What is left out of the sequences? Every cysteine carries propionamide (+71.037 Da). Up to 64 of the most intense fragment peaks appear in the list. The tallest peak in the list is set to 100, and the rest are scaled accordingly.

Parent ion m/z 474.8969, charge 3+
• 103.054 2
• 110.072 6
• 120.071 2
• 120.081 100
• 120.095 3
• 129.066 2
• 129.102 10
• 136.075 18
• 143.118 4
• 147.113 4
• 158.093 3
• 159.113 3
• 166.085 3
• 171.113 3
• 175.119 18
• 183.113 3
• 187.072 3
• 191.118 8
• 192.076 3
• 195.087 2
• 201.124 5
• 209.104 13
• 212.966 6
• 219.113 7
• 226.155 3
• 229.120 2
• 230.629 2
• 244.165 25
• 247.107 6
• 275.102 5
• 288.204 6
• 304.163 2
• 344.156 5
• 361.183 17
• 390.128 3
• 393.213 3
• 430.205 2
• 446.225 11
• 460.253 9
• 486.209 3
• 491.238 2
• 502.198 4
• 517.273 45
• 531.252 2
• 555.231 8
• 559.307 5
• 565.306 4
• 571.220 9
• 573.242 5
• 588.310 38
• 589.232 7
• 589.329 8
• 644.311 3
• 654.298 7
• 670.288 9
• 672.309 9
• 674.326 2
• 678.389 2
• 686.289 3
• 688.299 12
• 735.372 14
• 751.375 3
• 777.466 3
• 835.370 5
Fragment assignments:
- 120.081: immonium F
- 129.066: b2
- 158.093: a3
- 175.119: y1
- 187.072: internal GE
- 191.118: internal AF-CO
- 201.124: internal DI-CO
- 219.113: internal AF
- 229.120: internal DI
- 230.629: y4++
- 288.204: y2
- 460.253: y4
- 517.273: y5
- 588.310: y6
- 644.311: b7-NH3
- 674.326: y13-H2O++
- 835.370: b8
Best candidate: GAGEKAFCAGGDIR (80%) / GAGEKACFAGGDIR (10%)
Neutral mass: 1421.669 Da

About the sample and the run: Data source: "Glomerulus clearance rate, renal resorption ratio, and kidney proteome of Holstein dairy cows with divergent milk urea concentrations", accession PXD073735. organism=Bos taurus. Sample conditions: strain: German Holstein; material: kidney cortex and medulla; medium: total mixed ration, 15% crude protein. Peptides were produced with trypsin as the protease. Run on Q Exactive HF.